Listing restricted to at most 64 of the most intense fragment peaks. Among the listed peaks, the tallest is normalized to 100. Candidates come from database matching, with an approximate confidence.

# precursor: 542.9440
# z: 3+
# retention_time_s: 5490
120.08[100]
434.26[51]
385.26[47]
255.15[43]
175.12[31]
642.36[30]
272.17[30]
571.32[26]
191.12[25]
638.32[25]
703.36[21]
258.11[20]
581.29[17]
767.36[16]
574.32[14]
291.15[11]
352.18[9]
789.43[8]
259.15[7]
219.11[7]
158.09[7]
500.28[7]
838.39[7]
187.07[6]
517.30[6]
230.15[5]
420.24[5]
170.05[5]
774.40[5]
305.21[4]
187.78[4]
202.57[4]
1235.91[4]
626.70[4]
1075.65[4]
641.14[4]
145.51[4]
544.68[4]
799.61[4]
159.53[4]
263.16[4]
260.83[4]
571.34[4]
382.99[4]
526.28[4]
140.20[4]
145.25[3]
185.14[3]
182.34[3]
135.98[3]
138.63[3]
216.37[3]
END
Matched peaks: y1 +R = 175.12 | y2 +P = 272.17 | y3 +I = 385.26 | y4 +D = 500.28 | y5 +A = 571.32 | y6 +A = 642.36 | y7 +F = 789.43 | b1 +(tmtpro)-E = 434.26 | b2 +M(ox) = 581.29 | b3 +G = 638.32 | b4 +E = 767.36 | b5 +A = 838.39 | y1-17 = 158.09 | y2-17 = 255.15 | b2-64 = 517.30 | b3-64 = 574.32 | b4-64 = 703.36 | b5-64 = 774.40 | int. GE = 187.07 | int. AF-28 = 191.12 | int. AF = 219.11 | int. GEA = 258.11 | immonium F = 120.08 | intact tag = 305.21
Rank 1: (tmtpro)-EM(ox)GEAFAADIPR - 0.99
Elemental formula: C64[13C]7H112N16[15N]2O23S
Precursor error: +3.5 ppm
Matched intensity: 82%
Cleavages seen: 11 of 11
Source protein: AP-2 complex subunit alpha (Ap2a1, A0A8I6A4J2)
Stretches of unproven order: none

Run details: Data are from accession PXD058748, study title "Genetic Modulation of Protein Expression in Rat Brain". Sample: Rattus norvegicus. Recorded for this sample: material: whole brain. Digested with trypsin. These are HCD spectra acquired on Orbitrap Fusion.